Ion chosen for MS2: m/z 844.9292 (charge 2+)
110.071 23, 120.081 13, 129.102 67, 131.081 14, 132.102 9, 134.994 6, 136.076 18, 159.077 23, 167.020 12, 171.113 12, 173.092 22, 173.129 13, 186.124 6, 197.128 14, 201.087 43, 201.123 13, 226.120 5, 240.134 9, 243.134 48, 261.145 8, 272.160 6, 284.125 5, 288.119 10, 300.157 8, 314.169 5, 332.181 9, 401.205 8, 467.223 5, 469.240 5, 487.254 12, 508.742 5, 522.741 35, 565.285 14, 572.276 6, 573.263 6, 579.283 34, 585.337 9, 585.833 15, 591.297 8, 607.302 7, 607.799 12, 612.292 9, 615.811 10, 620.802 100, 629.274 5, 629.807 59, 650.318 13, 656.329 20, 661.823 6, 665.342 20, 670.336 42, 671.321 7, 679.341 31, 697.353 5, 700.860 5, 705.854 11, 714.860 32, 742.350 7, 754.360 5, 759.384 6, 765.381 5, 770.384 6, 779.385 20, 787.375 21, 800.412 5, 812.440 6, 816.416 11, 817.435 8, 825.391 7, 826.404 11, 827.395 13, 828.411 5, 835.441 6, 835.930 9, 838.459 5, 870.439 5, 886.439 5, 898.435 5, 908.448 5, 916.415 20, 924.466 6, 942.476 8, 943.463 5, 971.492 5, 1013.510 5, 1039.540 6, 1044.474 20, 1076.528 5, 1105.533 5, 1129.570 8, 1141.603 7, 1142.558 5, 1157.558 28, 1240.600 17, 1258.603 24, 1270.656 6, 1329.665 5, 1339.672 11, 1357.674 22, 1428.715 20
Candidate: SAEKAYHEQLTVAEI
Posterior probability: 99%
Elemental formula: C74H117N19O26 | Intensity explained: 64% | Cleavages seen: 12 of 14 | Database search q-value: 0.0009 | Protein's organism: Homo sapiens
Labelled peaks: b11-H2O^2 620.80, b11^2 629.81, y2-H2O 243.13, int. AE 201.09, b12-H2O^2 670.34, b9^2 522.74, b10^2 579.28, b13^2 714.86, b12^2 679.34, b10 1157.56, b11 1258.60, b2 159.08, immonium H 110.07, int. AE-CO 173.09, b12 1357.67, b7 787.38, b9 1044.47, b8 916.42, b13 1428.72, b14^2 779.39, immonium Y 136.08, b11-H2O 1240.60, a2 131.08, b6 650.32, int. TV-CO 173.13, int. TV 201.12, b5 487.25, int. VA 171.11, b13-H2O^2 705.85, b12-H2O 1339.67, b3 288.12, y3 332.18, precursor-H2O^2 835.93, y1 132.10, y2 261.15, a10 1129.57, int. VAE 300.16, int. TVAE 401.21, y9 1039.54, int. TVA 272.16, b5-H2O 469.24, y3-H2O 314.17

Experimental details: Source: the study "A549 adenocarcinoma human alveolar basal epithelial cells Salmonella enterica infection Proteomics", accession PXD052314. Species listed for the study: Escherichia coli and Homo sapiens. Sample conditions: strain: A549; material: cells. Was there a digestion step? No, the peptides were measured without protease treatment. Fragmentation by HCD; spectra measured on Orbitrap Exploris 480.